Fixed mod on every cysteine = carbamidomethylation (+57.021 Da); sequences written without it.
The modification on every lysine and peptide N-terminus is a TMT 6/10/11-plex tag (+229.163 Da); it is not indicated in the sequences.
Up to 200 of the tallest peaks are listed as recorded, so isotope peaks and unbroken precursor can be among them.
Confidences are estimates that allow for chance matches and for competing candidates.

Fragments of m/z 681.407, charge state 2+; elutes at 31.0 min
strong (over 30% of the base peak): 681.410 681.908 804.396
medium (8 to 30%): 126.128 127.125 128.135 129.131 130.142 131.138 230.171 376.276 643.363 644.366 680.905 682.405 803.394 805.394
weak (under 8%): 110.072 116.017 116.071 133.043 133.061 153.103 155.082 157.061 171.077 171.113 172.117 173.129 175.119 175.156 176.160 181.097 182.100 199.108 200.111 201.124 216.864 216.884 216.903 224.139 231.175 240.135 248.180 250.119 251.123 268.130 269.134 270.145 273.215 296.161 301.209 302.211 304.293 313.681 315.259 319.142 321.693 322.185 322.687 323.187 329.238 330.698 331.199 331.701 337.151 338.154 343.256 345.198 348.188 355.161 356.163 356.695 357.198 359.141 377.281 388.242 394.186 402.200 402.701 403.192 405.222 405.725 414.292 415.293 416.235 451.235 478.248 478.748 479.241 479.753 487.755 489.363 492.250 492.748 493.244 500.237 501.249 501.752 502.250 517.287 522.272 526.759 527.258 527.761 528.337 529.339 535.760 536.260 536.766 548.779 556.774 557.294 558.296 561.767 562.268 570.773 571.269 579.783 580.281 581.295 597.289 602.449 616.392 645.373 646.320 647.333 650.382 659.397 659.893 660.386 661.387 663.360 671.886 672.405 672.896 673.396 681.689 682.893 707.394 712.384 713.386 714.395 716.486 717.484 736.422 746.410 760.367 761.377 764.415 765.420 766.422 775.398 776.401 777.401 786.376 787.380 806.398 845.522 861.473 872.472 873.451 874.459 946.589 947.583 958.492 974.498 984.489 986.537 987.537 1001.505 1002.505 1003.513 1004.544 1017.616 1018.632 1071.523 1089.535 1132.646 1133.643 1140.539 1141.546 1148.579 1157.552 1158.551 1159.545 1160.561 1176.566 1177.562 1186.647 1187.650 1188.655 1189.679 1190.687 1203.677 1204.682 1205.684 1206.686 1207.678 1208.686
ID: DATENLIK
Est. probability: 0.90
Not ruled out: none in contention
Theoretical neutral mass: 1360.7968 Da; Protein: Testis expressed gene 10 (Predicted) (Tex10, A6KJF4); Residues: 497-504; Measured neutral mass: 1360.799 Da; Residues the ladder does not order: none
Interpreted peaks:
376.276 → y1
489.363 → y2
602.449 → y3
716.486 → y4
845.522 → y5
946.589 → y6
1017.616 → y7
345.198 → b1
416.235 → b2
517.287 → b3
646.320 → b4
760.367 → b5
873.451 → b6
986.537 → b7
388.242 → a2
672.405 → precursor-H2O^2+
672.896 → precursor-NH3^2+
681.410 → precursor^2+
230.171 → cleaved tag
126.128 → reporter ion
127.125 → reporter ion
128.135 → reporter ion
129.131 → reporter ion
130.142 → reporter ion
131.138 → reporter ion
231.175 → cleaved tag 13C
377.281 → y1 13C
673.396 → precursor-NH3^2+ 13C
681.908 → precursor^2+ 13C
682.405 → precursor^2+ 13C2
717.484 → y4 13C
761.377 → b5 13C
874.459 → b6 13C
987.537 → b7 13C

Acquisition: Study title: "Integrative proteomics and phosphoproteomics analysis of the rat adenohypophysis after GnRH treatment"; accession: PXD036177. The material is from Rattus norvegicus. Conditions of this sample: material: adenohypophysis; multiplexed conditions: negative control and GnRH (gonadorelin) treated. enzyme=trypsin. Acquired on Q Exactive HF with HCD.